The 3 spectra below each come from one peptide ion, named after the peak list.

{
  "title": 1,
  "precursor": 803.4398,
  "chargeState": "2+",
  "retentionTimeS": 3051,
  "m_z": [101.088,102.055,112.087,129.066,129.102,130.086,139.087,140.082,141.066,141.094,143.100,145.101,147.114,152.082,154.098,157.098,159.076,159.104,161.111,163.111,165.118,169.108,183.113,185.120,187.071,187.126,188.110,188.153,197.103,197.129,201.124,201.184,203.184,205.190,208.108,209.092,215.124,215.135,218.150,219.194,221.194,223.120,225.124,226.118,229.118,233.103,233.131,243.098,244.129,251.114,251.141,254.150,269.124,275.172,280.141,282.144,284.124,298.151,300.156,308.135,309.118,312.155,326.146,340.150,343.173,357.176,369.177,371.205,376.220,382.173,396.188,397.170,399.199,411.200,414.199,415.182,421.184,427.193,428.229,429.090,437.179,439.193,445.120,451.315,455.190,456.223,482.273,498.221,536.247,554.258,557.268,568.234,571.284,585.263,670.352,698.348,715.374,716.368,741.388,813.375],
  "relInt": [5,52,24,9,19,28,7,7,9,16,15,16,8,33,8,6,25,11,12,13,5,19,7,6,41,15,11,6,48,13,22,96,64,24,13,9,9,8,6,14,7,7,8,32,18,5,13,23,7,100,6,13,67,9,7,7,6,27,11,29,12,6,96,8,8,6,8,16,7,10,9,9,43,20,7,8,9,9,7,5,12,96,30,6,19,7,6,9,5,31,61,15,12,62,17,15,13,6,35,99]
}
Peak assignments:
y1: 451.315
b2: 243.098
b3: 399.199
b4: 456.223
b5: 585.263
b6: 698.348
b7: 813.375
b3-NH3: 382.173
b4-NH3: 439.193
b5-NH3: 568.234
a3: 371.205
a4: 428.229
a5: 557.268
a6: 670.352
Imm-E: 102.055
Imm-R-NH3: 112.087
Likeliest peptide: (+42.01)-AERGELDLTGAK(+304.21) 0.99
PTMs: acetylation on the N-terminus and an iTRAQ 8-plex tag on K12 | Cleavages seen: 7 of 11 | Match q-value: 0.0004 | Precursor neutral mass: 1604.865 Da

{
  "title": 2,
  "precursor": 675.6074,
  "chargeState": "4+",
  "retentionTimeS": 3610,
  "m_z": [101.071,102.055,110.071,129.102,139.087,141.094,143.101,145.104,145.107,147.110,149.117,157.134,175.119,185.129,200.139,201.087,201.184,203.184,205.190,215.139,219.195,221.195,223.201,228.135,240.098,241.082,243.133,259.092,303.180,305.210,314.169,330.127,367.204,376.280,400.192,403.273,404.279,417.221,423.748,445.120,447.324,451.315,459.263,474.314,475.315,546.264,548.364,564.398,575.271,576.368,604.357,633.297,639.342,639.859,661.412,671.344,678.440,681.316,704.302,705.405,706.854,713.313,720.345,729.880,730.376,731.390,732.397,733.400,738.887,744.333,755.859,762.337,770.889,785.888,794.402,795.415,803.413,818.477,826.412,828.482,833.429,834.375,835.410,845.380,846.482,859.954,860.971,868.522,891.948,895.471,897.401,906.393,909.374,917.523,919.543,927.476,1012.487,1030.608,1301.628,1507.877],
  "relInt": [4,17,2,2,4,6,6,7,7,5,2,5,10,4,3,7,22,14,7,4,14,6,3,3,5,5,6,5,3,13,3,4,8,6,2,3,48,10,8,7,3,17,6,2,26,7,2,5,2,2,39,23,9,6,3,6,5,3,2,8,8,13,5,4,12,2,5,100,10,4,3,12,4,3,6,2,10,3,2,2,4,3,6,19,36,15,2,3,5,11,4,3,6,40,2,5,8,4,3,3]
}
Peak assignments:
y1: 175.119
y2: 303.180
y3: 417.221
y4: 546.264
y5: 633.297
y6: 762.337
y7: 909.374
y8^2+: 671.344
y9^2+: 706.854
y10^2+: 770.889
y11^2+: 835.410
y12^2+: 891.948
y13^2+: 927.476
b1: 404.279
b2: 475.315
b3: 604.357
b4: 733.400
b5: 846.482
b6: 917.523
b7: 1030.608
y3-NH3: 400.192
y6-H2O: 744.333
y7-CH4SO: 845.380
y8-CH4SO^2+: 639.342
y10-CH4SO^2+: 738.887
y11-CH4SO^2+: 803.413
y11-H2O^2+: 826.412
y12-CH4SO^2+: 859.954
y13-CH4SO^2+: 895.471
b5-H2O: 828.482
a1: 376.280
a2: 447.324
a3: 576.368
a4: 705.405
LA-CO internal: 157.134
LA internal: 185.129
AE internal: 201.087
EL-CO internal: 215.139
EE-H2O internal: 241.082
EL internal: 243.133
EE internal: 259.092
ELA internal: 314.169
AEE internal: 330.127
Imm-Q: 101.071
Imm-E: 102.055
whole tag: 305.210
Likeliest peptide: (+304.21)-VAEELALEQAK(+304.21)M(+15.99)ESENQR 0.99
PTMs: an iTRAQ 8-plex tag on the N-terminus, an iTRAQ 8-plex tag on K11 and oxidation on M12 | Cleavages seen: 17 of 17 | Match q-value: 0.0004 | Precursor neutral mass: 2698.400 Da

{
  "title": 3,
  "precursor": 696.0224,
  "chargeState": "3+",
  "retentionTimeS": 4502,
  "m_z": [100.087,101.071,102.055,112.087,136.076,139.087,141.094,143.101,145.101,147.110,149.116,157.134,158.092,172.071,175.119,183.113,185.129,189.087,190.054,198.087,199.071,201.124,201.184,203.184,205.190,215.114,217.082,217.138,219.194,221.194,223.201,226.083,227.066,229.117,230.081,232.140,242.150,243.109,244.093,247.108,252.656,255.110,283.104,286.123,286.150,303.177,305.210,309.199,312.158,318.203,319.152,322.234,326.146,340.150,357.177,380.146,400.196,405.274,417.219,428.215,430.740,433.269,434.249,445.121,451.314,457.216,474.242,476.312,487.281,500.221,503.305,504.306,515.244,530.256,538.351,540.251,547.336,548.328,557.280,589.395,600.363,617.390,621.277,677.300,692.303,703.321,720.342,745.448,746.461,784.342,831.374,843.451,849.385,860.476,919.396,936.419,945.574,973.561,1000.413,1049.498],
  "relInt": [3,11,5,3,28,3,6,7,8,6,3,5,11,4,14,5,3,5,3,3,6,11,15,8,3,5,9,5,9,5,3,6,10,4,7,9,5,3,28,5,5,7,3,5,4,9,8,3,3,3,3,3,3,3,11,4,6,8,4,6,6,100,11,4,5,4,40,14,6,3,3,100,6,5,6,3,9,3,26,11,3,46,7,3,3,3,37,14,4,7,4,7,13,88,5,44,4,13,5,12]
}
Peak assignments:
y1: 175.119
y2: 232.140
y3: 303.177
y4: 417.219
y5: 474.242
y6: 621.277
y7: 784.342
y9: 1000.413
b1: 433.269
b2: 504.306
b3: 617.390
b4: 745.448
b5: 860.476
b6: 973.561
y1-NH3: 158.092
y2-NH3: 215.114
y3-NH3: 286.150
y4-NH3: 400.196
y5-NH3: 457.216
y6-CH4SO: 557.280
y7-CH4SO: 720.342
y8-CH4SO: 849.385
y9-CH4SO: 936.419
y10-CH4SO: 1049.498
b2-NH3: 487.281
b3-NH3: 600.363
b5-NH3: 843.451
a1: 405.274
a2: 476.312
a3: 589.395
a6: 945.574
AL-CO internal: 157.134
GN internal: 172.071
LS-H2O internal: 183.113
AL internal: 185.129
SE-CO internal: 189.087
SE-H2O internal: 199.071
LS internal: 201.124
SE internal: 217.082
DL internal: 229.117
LQ internal: 242.150
GNA internal: 243.109
QD internal: 244.093
LQD internal: 357.177
SEY internal: 380.146
ALQD internal: 428.215
Imm-Q: 101.071
Imm-E: 102.055
Imm-R-NH3: 112.087
Imm-Y: 136.076
whole tag: 305.210
b4 isotope: 746.461
Likeliest peptide: (+304.21)-QALQDLLSEYM(+15.99)GNAGR 0.99
PTMs: an iTRAQ 8-plex tag on the N-terminus and oxidation on M11 | Cleavages seen: 14 of 15 | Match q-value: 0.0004 | Precursor neutral mass: 2085.045 Da

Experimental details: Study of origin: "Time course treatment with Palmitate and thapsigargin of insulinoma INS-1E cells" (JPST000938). The origin of the sample is Rattus rattus. Digestion enzyme: trypsin. Run on LTQ Orbitrap Velos, fragmented with HCD.